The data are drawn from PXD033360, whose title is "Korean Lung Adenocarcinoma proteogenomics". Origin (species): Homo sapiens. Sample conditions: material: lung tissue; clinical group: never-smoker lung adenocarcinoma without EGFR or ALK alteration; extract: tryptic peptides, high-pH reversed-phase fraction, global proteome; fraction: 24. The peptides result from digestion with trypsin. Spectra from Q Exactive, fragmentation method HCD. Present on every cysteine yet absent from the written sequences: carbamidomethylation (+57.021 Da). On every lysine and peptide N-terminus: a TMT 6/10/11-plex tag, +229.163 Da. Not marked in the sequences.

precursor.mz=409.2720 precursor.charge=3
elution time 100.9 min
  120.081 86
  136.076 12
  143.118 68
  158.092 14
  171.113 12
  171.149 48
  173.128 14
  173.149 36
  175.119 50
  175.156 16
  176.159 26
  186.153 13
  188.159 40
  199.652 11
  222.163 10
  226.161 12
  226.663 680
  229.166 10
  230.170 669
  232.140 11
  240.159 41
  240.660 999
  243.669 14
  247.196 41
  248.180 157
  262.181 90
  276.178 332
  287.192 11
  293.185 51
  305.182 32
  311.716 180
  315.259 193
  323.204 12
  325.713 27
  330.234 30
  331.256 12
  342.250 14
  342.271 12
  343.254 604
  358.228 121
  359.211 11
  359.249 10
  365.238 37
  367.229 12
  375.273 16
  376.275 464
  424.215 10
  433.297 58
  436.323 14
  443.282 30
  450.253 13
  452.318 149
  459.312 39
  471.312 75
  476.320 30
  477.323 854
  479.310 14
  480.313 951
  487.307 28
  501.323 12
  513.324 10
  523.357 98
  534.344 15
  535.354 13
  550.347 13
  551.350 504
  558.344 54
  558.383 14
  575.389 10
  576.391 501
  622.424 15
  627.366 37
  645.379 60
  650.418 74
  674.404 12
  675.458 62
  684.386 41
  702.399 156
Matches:
1) LHAVVTK [confident]
Mods: only the fixed ones; Elemental formula: C51[13C]8H102N12[15N]2O13; Explained intensity: 72%; Cleavages seen: 6 of 6; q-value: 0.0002; Source protein: Tyrosine-protein kinase HCK (HCK, P08631); Location: 320-326; Species: Homo sapiens
What each peak is:
int AV-CO	143.118
int AV	171.113
intact tag	230.170
b2²⁺	240.660
b3²⁺	276.178
a1	315.259
b4²⁺	325.713
b1	343.254
y1-NH3	359.249
y5-NH3²⁺	365.238
y1	376.275
a2	452.318
y2-H2O	459.312
y2	477.323
b2	480.313
a3	523.357
b3	551.350
y3-H2O	558.383
y3	576.391
a4	622.424
b4	650.418
y4	675.458